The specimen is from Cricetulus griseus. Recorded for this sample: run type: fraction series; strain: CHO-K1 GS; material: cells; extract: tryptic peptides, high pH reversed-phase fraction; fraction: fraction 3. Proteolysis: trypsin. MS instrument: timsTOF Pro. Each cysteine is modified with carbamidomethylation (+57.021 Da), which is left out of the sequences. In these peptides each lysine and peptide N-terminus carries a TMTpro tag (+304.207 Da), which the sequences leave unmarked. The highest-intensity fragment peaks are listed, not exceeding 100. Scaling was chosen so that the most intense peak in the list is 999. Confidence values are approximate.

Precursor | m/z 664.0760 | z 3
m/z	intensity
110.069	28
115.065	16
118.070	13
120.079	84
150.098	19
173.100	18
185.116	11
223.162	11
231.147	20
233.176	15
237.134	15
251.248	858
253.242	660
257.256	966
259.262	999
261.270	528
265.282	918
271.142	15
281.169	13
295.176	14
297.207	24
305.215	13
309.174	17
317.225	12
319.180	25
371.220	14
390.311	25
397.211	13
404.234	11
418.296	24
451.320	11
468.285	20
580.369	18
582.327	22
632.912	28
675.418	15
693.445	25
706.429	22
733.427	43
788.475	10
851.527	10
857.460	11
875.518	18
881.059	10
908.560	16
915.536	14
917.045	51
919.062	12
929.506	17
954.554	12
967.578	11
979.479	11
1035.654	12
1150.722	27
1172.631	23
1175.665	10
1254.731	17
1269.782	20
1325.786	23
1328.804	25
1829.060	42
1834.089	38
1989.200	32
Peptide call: IGKENFIEK
Confidence: very likely
Mods: only the fixed ones; Formula: C73[13C]21H155N15[15N]6O24; Monoisotopic mass: 1989.2080 Da; Error: -0.9 ppm; Cleavages seen: 6 of 8; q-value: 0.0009
Peak identities: 120.079: immonium F, 305.215: tag ion, 390.311: a1, 418.296: b1, 451.320: y1, 580.369: y2, 693.445: y3, 954.554: y5, 1150.722: b5